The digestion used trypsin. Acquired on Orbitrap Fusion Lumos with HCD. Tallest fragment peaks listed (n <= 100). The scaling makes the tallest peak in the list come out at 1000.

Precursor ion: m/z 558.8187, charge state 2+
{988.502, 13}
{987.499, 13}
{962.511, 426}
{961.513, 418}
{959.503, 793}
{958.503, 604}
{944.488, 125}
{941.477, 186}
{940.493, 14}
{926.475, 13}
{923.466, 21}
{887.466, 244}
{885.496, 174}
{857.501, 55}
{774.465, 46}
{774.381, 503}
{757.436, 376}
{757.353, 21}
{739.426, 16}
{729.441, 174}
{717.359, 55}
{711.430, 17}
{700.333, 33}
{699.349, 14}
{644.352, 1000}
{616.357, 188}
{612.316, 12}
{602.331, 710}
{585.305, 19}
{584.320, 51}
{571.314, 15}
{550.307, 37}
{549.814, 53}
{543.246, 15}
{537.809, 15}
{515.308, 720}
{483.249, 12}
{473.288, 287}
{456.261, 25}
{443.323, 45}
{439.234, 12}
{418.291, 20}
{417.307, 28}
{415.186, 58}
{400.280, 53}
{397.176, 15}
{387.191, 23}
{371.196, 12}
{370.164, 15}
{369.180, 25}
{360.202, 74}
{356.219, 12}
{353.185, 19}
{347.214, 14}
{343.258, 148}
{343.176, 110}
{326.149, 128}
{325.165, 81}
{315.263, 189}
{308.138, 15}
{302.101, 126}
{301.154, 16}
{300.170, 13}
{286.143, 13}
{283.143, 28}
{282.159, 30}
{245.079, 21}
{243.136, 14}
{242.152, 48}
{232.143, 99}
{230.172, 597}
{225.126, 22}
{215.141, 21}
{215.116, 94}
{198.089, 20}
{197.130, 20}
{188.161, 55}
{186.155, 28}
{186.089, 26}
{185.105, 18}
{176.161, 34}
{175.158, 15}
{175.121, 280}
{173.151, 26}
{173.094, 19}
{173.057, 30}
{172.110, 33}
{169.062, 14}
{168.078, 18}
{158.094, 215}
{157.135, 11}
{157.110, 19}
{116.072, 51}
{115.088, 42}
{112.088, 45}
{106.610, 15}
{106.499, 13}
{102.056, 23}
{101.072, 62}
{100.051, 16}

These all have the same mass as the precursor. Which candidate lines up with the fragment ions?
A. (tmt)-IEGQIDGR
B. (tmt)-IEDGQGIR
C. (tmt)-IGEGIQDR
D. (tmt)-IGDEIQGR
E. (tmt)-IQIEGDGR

D.

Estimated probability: 0.99
Marked peaks: Imm-Q (101.072), Imm-E (102.056), Imm-R-NH3 (112.088), y1-H2O (157.110), y1-NH3 (158.094), int GD (173.057), y1 (175.121), int QG (186.089), y2-NH3 (215.116), int EI-CO (215.141), int EI-H2O (225.126), cleaved tag (230.172), y2 (232.143), int IQ (242.152), int EI (243.136), int DE (245.079), int GDE (302.101), a1 (315.263), y3-NH3 (343.176), b1 (343.258), int EIQ-H2O (353.185), y3 (360.202), int EIQ (371.196), b2 (400.280), int GDEI (415.186), y4-NH3 (456.261), y4 (473.288), b3 (515.308), p-H2O++ (549.814), p-NH3++ (550.307), y5-H2O (584.320), y5-NH3 (585.305), y5 (602.331), a4 (616.357), b4 (644.352), y6-H2O (699.349), y6-NH3 (700.333), y6 (717.359), a5 (729.441), b5-H2O (739.426), y7-NH3 (757.353), b5 (757.436), y7 (774.381), a6 (857.501), b6 (885.496)